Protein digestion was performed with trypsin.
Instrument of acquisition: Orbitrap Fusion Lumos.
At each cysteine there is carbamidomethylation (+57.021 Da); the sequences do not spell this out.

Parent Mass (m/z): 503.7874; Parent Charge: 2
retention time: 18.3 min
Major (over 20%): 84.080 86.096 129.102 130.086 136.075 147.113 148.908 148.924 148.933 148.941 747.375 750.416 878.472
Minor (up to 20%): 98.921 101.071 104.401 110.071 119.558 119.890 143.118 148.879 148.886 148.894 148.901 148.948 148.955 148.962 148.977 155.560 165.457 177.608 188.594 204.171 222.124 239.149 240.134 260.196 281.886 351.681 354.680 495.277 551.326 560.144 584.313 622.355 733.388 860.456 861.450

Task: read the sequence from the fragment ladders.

A precursor at m/z 503.7874 with charge 2+ means a neutral mass of 1005.560 Da.

In the y series, reading runs from the C-terminus and begins at water plus a proton (19.018):
y1 147.113: +128.095 = K
y2 260.196: +113.083 = L/I
y? 622.355: +362.159 = an open gap
y? 750.416: +128.061 = Q
y? 878.472: +128.056 = Q
End of the y ladder to MH+: 128.10 = K

b fragments, read from the N-terminus, starting with one proton (1.007):
b? 584.313: +583.306 = an open gap
b? 747.375: +163.062 = Y
b? 860.456: +113.081 = L/I
Last b ion to whole peptide (MH+, less water): 128.10 = K

Between the cleavages of b 584.313 and y 622.355, by the precursor mass: 199.09 = a gap, perhaps A + Q

Result: KQQ[199.09]YLK, incomplete where a mass is shown. Any L could be I.

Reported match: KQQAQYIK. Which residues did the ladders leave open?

199.09 = AQ (calculated 199.096)
Whole peptide: calculated 1005.561 Da, measured 1005.560.

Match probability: 0.99
Assigned peaks: y1-H2O at 129.102, immonium K-NH3 at 84.080, y1 at 147.113, y6 at 750.416, immonium L/I at 86.096, b6 at 747.375, y7 at 878.472, immonium Y at 136.075, y1-NH3 at 130.086, y7-NH3 at 861.450, b7 at 860.456, y5 at 622.355, b2-H2O at 239.149, b5 at 584.313, precursor-NH3^2+ at 495.277, y2 at 260.196, y6-NH3 at 733.388, b2-NH3 at 240.134, immonium Q at 101.071